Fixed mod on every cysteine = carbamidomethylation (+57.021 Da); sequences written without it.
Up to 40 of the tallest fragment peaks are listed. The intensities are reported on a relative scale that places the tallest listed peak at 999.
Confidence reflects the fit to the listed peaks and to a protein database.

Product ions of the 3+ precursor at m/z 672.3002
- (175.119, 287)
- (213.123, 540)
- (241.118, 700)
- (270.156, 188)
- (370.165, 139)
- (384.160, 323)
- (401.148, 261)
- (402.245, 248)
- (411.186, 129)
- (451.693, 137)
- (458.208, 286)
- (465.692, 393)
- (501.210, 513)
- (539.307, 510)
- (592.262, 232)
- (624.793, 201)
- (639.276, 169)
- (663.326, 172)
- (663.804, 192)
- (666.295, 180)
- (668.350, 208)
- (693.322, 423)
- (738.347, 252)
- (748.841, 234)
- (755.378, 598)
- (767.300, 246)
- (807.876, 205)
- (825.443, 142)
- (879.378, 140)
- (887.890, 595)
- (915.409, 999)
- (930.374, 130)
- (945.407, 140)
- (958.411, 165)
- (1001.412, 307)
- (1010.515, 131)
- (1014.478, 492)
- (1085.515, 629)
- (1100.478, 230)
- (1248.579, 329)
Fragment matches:
- 175.12: y1 +R
- 402.25: y3 +QV
- 539.31: y4 +H
- 270.16: y4++
- 668.35: y5 +E
- 755.38: y6 +S
- 915.41: y7 +C
- 458.21: y7++
- 1014.48: y8 +V
- 1085.52: y9 +A
- 1248.58: y10 +Y
- 624.79: y10++
- 693.32: y11++ +H
- 807.88: y13++ +TQ
- 887.89: y14++ +C
- 592.26: y14+++
- 945.41: y15++ +D
- 241.12: b2 +(+26.02)-VD
- 401.15: b3 +C
- 384.16: b6++ +TQH
- 930.37: b7 +Y
- 465.69: b7++
- 1001.41: b8 +A
- 501.21: b8++
- 1100.48: b9 +V
- 738.35: y6-NH3
- 748.84: y12-NH3++
- 879.38: y14-NH3++
- 213.12: a2
- 666.30: p-H2O+++
Interpretation: (+26.02)-VDCTQHYAVCSEHQVR [60%] / something unlisted [40%]

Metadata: The sample comes from Mus musculus. Recorded for this sample: strain: C57BL/6; material: jejunum enterocytes. Cleavage enzyme: trypsin. The technique used to fragment the peptides was HCD.